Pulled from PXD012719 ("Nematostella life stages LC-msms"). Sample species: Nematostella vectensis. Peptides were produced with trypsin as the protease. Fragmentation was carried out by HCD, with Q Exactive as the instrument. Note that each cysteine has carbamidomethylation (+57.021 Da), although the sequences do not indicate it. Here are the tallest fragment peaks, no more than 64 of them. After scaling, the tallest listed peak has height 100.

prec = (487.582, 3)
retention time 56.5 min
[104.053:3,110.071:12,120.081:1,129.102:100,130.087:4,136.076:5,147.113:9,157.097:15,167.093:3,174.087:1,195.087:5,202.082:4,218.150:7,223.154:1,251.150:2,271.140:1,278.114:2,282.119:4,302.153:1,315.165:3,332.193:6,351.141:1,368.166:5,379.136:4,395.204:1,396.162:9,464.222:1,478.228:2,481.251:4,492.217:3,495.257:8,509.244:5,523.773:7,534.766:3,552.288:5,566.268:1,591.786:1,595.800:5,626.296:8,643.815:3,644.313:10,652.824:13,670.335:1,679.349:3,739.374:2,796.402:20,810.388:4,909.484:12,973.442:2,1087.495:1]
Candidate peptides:
1. GVNSGHLGLMYNAK, probability 99%
PTMs: none | Elemental formula: C63H101N19O19S | Calculated monoisotopic mass: 1459.7242 Da | Intensity explained: 88% | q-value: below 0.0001 | Protein: 3-keto-disaccharide hydrolase domain-containing protein (NEMVEDRAFT_v1g246689, A7SQ30) | Location: 447-460 | Species: Nematostella vectensis | Neutral mass: 1459.724 Da | Residues whose order the peaks leave open: G1-V2
Fragment ions:
| m/z | ion |
|---|---|
| 104.05 | imm. M |
| 110.07 | imm. H |
| 129.10 | a2 |
| 130.09 | y1-NH3 |
| 136.08 | imm. Y |
| 147.11 | y1 |
| 157.10 | b2 |
| 167.09 | int(GH-CO) |
| 174.09 | int(NS-CO) |
| 195.09 | int(GH) |
| 202.08 | int(NS) |
| 218.15 | y2 |
| 223.15 | int(HL-CO) |
| 251.15 | int(HL) |
| 271.14 | b3 |
| 278.11 | int(YN) |
| 282.12 | int(SGH) |
| 302.15 | int(GLM) |
| 315.17 | y3-NH3 |
| 332.19 | y3 |
| 395.20 | int(SGHL) |
| 396.16 | int(NSGH) |
| 478.23 | y4-NH3 |
| 495.26 | y4 |
| 523.77 | y9 2+ |
| 552.29 | y10 2+ |
| 595.80 | y11 2+ |
| 626.30 | y5 |
| 643.82 | y12-H2O 2+ |
| 644.31 | y12-NH3 2+ |
| 652.82 | y12 2+ |
| 739.37 | y6 |
| 796.40 | y7 |
| 909.48 | y8 |